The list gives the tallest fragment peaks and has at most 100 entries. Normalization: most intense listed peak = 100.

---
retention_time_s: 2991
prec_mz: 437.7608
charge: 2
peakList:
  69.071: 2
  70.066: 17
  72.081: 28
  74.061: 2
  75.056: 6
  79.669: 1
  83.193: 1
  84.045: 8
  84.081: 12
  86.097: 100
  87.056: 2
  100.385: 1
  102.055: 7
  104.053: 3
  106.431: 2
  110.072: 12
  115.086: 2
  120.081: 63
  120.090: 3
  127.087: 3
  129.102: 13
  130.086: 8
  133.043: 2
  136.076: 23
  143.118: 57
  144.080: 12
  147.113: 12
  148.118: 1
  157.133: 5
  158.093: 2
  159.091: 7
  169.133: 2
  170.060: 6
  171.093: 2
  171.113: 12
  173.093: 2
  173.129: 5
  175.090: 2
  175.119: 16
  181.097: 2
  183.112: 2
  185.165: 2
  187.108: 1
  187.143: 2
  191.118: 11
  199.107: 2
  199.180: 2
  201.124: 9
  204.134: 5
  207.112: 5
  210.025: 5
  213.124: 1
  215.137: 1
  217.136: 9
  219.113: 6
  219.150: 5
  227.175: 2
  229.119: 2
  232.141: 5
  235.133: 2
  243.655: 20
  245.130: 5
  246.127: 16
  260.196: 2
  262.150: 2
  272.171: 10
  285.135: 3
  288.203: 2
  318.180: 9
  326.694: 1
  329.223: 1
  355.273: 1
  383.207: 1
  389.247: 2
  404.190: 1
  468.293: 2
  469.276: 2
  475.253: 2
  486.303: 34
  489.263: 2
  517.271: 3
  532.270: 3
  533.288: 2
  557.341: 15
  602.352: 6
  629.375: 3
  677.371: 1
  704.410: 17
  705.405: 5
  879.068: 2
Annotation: 86.10 is immonium L/I, 120.08 is immonium F, 143.12 is a(2), 486.30 is y(4), 243.66 is y(4)^2, 704.41 is y(6), 70.07 is immonium P, 175.12 is y(1), 557.34 is y(5), 171.11 is b(2), 191.12 is internal FA-CO, 318.18 is b(3), 219.11 is internal FA, 187.14 is internal TI-CO, 469.28 is y(4)-NH3, 389.25 is y(3), 288.20 is y(2), 199.11 is internal PT, 158.09 is y(1)-NH3, 74.06 is immonium T, 468.29 is y(4)-H2O, 181.10 is internal PT-H2O, 215.14 is internal TI
Possible peptides:
  GIFAPTIR (0.98)
Modifications: none | Monoisotopic mass: 873.5072 Da | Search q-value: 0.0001 | Observed mass: 873.507 Da | Order not shown by the fragments: G1-I2

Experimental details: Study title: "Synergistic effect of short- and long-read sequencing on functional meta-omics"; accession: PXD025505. The sample: organism: human gut metagenome; material: feces; clinical group: healthy; extract: protein fraction from sequential DNA/RNA/protein extraction, in-gel tryptic digest. Protein cleavage by trypsin. Spectra from Q Exactive HF.